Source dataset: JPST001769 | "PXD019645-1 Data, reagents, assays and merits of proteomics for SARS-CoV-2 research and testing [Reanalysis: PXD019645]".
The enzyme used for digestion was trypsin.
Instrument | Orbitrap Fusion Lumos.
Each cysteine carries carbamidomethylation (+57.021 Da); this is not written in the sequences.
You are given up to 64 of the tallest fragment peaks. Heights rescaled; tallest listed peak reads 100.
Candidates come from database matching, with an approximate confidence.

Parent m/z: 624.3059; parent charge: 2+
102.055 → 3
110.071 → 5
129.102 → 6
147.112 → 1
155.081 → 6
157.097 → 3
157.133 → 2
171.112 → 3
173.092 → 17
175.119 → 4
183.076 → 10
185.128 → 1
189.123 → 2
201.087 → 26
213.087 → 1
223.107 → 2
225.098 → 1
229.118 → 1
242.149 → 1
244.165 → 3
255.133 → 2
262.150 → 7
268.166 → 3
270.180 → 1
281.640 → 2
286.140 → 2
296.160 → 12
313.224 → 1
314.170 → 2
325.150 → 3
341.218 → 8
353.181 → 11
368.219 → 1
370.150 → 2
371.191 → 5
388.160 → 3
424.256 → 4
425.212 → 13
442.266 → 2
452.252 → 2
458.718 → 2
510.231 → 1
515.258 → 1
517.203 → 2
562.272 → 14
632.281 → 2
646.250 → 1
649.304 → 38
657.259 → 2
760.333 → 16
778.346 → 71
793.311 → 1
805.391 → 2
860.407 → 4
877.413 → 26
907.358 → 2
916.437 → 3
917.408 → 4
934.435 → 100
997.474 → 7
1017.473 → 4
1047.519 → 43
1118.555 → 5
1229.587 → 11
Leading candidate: EALGVESHYSR
Confidence: 99%
Chemical formula: C53H82N16O19
Precursor mass error: +2.4 ppm
Explained intensity: 87%
Bond coverage: 10 of 10
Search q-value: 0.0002
Residues the ladder does not order: none
Marked peaks: 102.055: a1, 110.071: Imm-H, 129.102: GV-CO internal, 157.097: GV internal, 157.133: AL-CO internal, 171.112: LG internal, 173.092: a2, 175.119: y1, 183.076: b2-H2O, 185.128: AL internal, 201.087: b2, 225.098: SH internal, 229.118: VE internal, 242.149: ALG internal, 262.150: y2, 270.180: LGV internal, 286.140: GVE internal, 296.160: b3-H2O, 314.170: b3, 341.218: ALGV internal, 353.181: b4-H2O, 370.150: SHY-H2O internal, 371.191: b4, 388.160: SHY internal, 425.212: y3, 452.252: b5-H2O, 458.718: y8-H2O^2, 515.258: y9-H2O^2, 517.203: ESHY internal, 562.272: y4, 632.281: y5-NH3, 649.304: y5, 760.333: y6-H2O, 778.346: y6, 877.413: y7, 917.408: y8-NH3, 934.435: y8, 1047.519: y9, 1118.555: y10